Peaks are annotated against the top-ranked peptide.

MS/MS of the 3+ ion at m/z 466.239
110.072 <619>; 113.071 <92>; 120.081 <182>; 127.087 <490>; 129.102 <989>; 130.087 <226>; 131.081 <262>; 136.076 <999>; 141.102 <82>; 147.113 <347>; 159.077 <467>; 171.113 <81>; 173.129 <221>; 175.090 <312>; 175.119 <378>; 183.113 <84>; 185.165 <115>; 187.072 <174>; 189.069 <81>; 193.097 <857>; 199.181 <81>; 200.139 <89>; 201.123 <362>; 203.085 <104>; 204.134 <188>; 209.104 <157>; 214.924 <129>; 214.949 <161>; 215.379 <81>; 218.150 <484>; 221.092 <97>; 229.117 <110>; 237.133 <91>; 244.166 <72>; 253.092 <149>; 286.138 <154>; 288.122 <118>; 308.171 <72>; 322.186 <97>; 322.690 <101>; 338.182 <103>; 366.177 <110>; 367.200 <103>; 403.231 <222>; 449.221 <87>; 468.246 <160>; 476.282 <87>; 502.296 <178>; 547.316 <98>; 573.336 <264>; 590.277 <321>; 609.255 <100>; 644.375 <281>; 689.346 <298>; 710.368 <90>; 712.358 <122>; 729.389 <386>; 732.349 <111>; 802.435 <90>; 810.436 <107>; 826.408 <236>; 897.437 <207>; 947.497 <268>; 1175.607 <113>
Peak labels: 147.113: y1, 218.150: y2, 590.277: y6, 689.346: y7, 826.408: y8, 897.437: y9, 449.221: y9^2, 159.077: b2, 288.122: b3, 129.102: y1-H2O, 130.087: y1-NH3, 200.139: y2-H2O, 201.123: y2-NH3, 131.081: a2, 286.138: internal GEV, 308.171: internal AHV, 322.186: internal IAH, 110.072: imm(H)
Peptide call: TGEVIAHVAEGDAK (confidence 99%)
Modifications: none | Elemental formula: C59H97N17O22 | Calculated monoisotopic mass: 1395.6994 Da | Bond coverage: 8 of 13 | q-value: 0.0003 | Source protein: Aldehyde dehydrogenase domain-containing protein (LOC100833155, I1GZ41) | Organism: Brachypodium distachyon | Precursor neutral mass: 1395.695 Da | Stretches of unproven order: T1-G2, V4-I5, A9-D12

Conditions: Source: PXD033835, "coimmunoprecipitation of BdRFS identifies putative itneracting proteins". The specimen is from Brachypodium distachyon. Sample details: material: leaf; health: healthy; extract: co-immunoprecipitation eluate, in-gel trypsin digest. enzyme=trypsin. Mass spectrometer: Q Exactive HF. Fragments with a clear isotope pattern were recalculated as singly charged ions.